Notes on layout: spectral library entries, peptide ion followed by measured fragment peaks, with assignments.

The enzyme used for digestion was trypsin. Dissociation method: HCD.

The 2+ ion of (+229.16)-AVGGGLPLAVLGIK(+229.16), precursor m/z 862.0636
-----
m/z 230.1694 (I=1.00) [intact tag]
m/z 684.4212 (I=0.74) [b6]
m/z 301.2055 (I=0.67) [b1]
m/z 571.3387 (I=0.63) [b5]
m/z 376.2748 (I=0.60) [y1]
m/z 546.3801 (I=0.37) [y3]
m/z 656.4267 (I=0.37) [a6]
m/z 659.4626 (I=0.34) [y4]
m/z 400.2748 (I=0.31) [b2]
m/z 273.2104 (I=0.28) [a1]
m/z 1039.7041 (I=0.27) [y8]
m/z 965.5923 (I=0.21) [b9]
m/z 282.1790 (I=0.19) [int PLA]
m/z 894.5600 (I=0.14) [b8]
m/z 457.2972 (I=0.14) [b3]
m/z 372.2803 (I=0.14) [a2]
m/z 758.5307 (I=0.13) [y5]
m/z 514.3157 (I=0.13) [b4]
m/z 381.2482 (I=0.12) [int GLPL]
m/z 489.3572 (I=0.11) [y2]
m/z 211.1435 (I=0.10) [int LP]
m/z 1064.6670 (I=0.10) [b10]
m/z 829.5667 (I=0.09) [y6]
m/z 183.1489 (I=0.09) [int LP-CO]
m/z 391.2430 (I=0.08)
m/z 1566.9924 (I=0.07)
m/z 188.1590 (I=0.07)
m/z 1178.7667 (I=0.07) [b11 iso1]
m/z 353.2542 (I=0.07)
m/z 543.3478 (I=0.07) [a5]
m/z 1324.8396 (I=0.07)
m/z 1568.0217 (I=0.07)
m/z 1569.0043 (I=0.06)
m/z 1566.0164 (I=0.06)
m/z 1235.7660 (I=0.05)
m/z 1323.8557 (I=0.05) [y12]
m/z 1177.7568 (I=0.05) [b11]
m/z 781.4786 (I=0.04) [b7]
m/z 186.1510 (I=0.04)
m/z 429.0924 (I=0.04)
m/z 551.3510 (I=0.04) [int PLAVLG]
m/z 110.0709 (I=0.04)
m/z 175.1190 (I=0.04)
m/z 447.7840 (I=0.04)
m/z 866.5618 (I=0.04) [a8]
m/z 566.3305 (I=0.04)
m/z 445.2455 (I=0.04)
m/z 1698.6393 (I=0.04)
m/z 445.1095 (I=0.03)
m/z 1348.8590 (I=0.03)
m/z 174.1524 (I=0.03)
m/z 981.8083 (I=0.03)
m/z 1164.5082 (I=0.03)
m/z 854.9547 (I=0.03)
m/z 486.3263 (I=0.03) [a4]
m/z 1234.7693 (I=0.03) [b12]
m/z 268.1638 (I=0.03) [int GLP]
m/z 173.1489 (I=0.03)
m/z 1570.0544 (I=0.03)
m/z 278.1138 (I=0.03)
m/z 1281.2491 (I=0.03)
m/z 336.5894 (I=0.03)
m/z 515.7527 (I=0.03)
m/z 158.1333 (I=0.03)
-----
Assignment confidence: highly likely, 90%

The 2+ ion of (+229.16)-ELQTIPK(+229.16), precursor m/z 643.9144
-----
m/z 473.3337 (I=1.00) [y2]
m/z 230.1722 (I=0.85) [intact tag]
m/z 359.2163 (I=0.45) [b1]
m/z 701.4093 (I=0.34) [b4]
m/z 600.3615 (I=0.34) [b3]
m/z 814.4940 (I=0.26) [b5]
m/z 472.2997 (I=0.23) [b2]
m/z 331.2207 (I=0.21) [a1]
m/z 376.2794 (I=0.20) [y1]
m/z 815.5099 (I=0.11)
m/z 1129.7203 (I=0.10)
m/z 683.3989 (I=0.10) [b4-H2O]
m/z 687.4670 (I=0.09) [y4]
m/z 796.4846 (I=0.09) [b5-H2O]
m/z 188.1614 (I=0.08)
m/z 1132.7050 (I=0.08)
m/z 673.4125 (I=0.08) [a4]
m/z 444.3065 (I=0.08) [a2]
m/z 586.4182 (I=0.08) [y3]
m/z 786.4921 (I=0.08)
m/z 657.3789 (I=0.08)
m/z 176.1612 (I=0.07)
m/z 635.4053 (I=0.07) [p-NH3++]
m/z 928.6140 (I=0.07) [y6]
m/z 572.3663 (I=0.07) [a3]
m/z 444.2722 (I=0.06)
m/z 175.1205 (I=0.06)
m/z 136.0770 (I=0.06)
m/z 1127.5786 (I=0.05)
m/z 186.1546 (I=0.05)
m/z 242.1520 (I=0.05) [int LQ]
m/z 316.2020 (I=0.05)
m/z 110.0723 (I=0.05)
m/z 325.1894 (I=0.04) [int LQT-H2O]
m/z 1128.5427 (I=0.04)
m/z 634.9110 (I=0.04) [p-H2O++]
m/z 444.8239 (I=0.04)
m/z 489.3293 (I=0.04)
m/z 301.2463 (I=0.04)
m/z 343.2015 (I=0.04) [int LQT]
m/z 531.2650 (I=0.04)
m/z 1128.7432 (I=0.03)
m/z 707.3745 (I=0.03)
m/z 578.3408 (I=0.03)
m/z 315.2050 (I=0.03)
m/z 329.2406 (I=0.03)
m/z 1129.5105 (I=0.03)
m/z 770.4692 (I=0.03)
m/z 755.4832 (I=0.03)
m/z 212.1051 (I=0.03)
m/z 909.4352 (I=0.03)
m/z 1126.5787 (I=0.03)
m/z 175.1573 (I=0.02)
m/z 199.1820 (I=0.02)
m/z 173.1513 (I=0.02)
m/z 248.1823 (I=0.02)
m/z 158.1376 (I=0.02)
m/z 1057.6545 (I=0.02)
m/z 798.5030 (I=0.02) [y5-NH3]
m/z 841.4259 (I=0.02)
m/z 941.5515 (I=0.02)
m/z 706.3620 (I=0.02)
m/z 956.4651 (I=0.02)
m/z 899.4739 (I=0.02)
-----
Assignment confidence: almost certain, 99%

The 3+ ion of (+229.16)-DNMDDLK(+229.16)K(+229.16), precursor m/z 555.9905
-----
m/z 423.8164 (I=1.00) [y3++]
m/z 230.1724 (I=0.96) [intact tag]
m/z 754.9196 (I=0.86)
m/z 820.3428 (I=0.59) [b5]
m/z 481.3317 (I=0.43) [y4++]
m/z 705.3156 (I=0.38) [b4]
m/z 345.2003 (I=0.36) [b1]
m/z 754.4219 (I=0.36)
m/z 429.2692 (I=0.28)
m/z 376.2786 (I=0.26) [y1]
m/z 597.2977 (I=0.24)
m/z 718.9024 (I=0.23)
m/z 730.4149 (I=0.22)
m/z 746.4121 (I=0.14)
m/z 468.7326 (I=0.14)
m/z 262.1526 (I=0.13)
m/z 459.2455 (I=0.13) [b2]
m/z 661.3874 (I=0.12) [y7++]
m/z 745.9080 (I=0.12)
m/z 175.1205 (I=0.11)
m/z 550.3261 (I=0.10) [p-H2O+++ iso1]
m/z 1351.6938 (I=0.10)
m/z 110.0721 (I=0.10)
m/z 689.4940 (I=0.10)
m/z 547.2668 (I=0.10)
m/z 523.8317 (I=0.09)
m/z 673.3957 (I=0.09)
m/z 711.3433 (I=0.09)
m/z 188.1617 (I=0.09)
m/z 299.1545 (I=0.08)
m/z 953.4939 (I=0.08)
m/z 176.1617 (I=0.08)
m/z 954.5096 (I=0.08)
m/z 956.5430 (I=0.08)
m/z 263.6661 (I=0.07)
m/z 158.1369 (I=0.07)
m/z 654.8544 (I=0.07)
m/z 549.9914 (I=0.07) [p-H2O+++]
m/z 1333.6769 (I=0.07)
m/z 804.5205 (I=0.07)
m/z 539.3422 (I=0.07)
m/z 1353.7269 (I=0.07)
m/z 631.8584 (I=0.07)
m/z 248.1832 (I=0.06)
m/z 645.8530 (I=0.06) [b7++]
m/z 1357.7065 (I=0.06)
m/z 848.4739 (I=0.06)
m/z 933.4274 (I=0.06) [b6]
m/z 377.2676 (I=0.06)
m/z 713.3992 (I=0.06)
m/z 273.2148 (I=0.06)
m/z 572.3231 (I=0.06)
m/z 1355.7057 (I=0.06)
m/z 157.1339 (I=0.05)
m/z 232.1455 (I=0.05)
m/z 497.2465 (I=0.05)
m/z 936.4507 (I=0.05)
m/z 174.1546 (I=0.05)
m/z 626.3797 (I=0.05)
m/z 423.3194 (I=0.05)
m/z 1667.9500 (I=0.05)
m/z 839.3928 (I=0.05)
m/z 822.3582 (I=0.05)
m/z 952.4730 (I=0.05)
-----
Assignment confidence: almost certain, 99%